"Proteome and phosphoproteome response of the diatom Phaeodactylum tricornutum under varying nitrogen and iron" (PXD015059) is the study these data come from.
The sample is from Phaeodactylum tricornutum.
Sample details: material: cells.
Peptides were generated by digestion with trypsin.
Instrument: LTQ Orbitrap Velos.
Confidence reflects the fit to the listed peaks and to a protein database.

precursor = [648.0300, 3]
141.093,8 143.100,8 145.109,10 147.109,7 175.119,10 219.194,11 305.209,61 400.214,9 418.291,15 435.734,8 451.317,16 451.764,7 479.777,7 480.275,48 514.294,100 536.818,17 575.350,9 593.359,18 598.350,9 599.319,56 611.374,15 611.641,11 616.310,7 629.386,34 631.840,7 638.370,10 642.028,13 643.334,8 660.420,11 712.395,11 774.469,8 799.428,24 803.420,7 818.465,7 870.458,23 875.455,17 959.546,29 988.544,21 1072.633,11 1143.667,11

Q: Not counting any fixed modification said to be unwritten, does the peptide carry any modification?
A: Yes. Modification(s): an iTRAQ 8-plex tag on the N-terminus, oxidation on M11 and an iTRAQ 8-plex tag on K12.

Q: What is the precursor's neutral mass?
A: The neutral mass is 1941.068 Da, from (m/z − 1.00728) × 3.

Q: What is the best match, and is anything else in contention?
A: (itraq8)-ELINQGLASNM(ox)K(itraq8) [very strong]

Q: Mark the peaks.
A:
400.214 → y4(2+)
435.734 → y5(2+)
451.317 → y1
598.350 → y2
642.028 → precursor-18(3+)
660.420 → b3
712.395 → y3
774.469 → b4
799.428 → y4
870.458 → y5
959.546 → b6
1072.633 → b7
1143.667 → b8

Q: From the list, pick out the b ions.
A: b3, b4, b6, b7 and b8.

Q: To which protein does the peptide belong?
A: DNA-directed RNA polymerase subunit beta' (rpoC1, A0T0D8), residues 464 to 475.

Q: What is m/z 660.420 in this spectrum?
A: The peak at m/z 660.420 is b3: the first 3 residues (ELI), charge 1+.

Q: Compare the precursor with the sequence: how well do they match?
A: That is an error of -6.8 ppm, since the calculated m/z is 648.0344.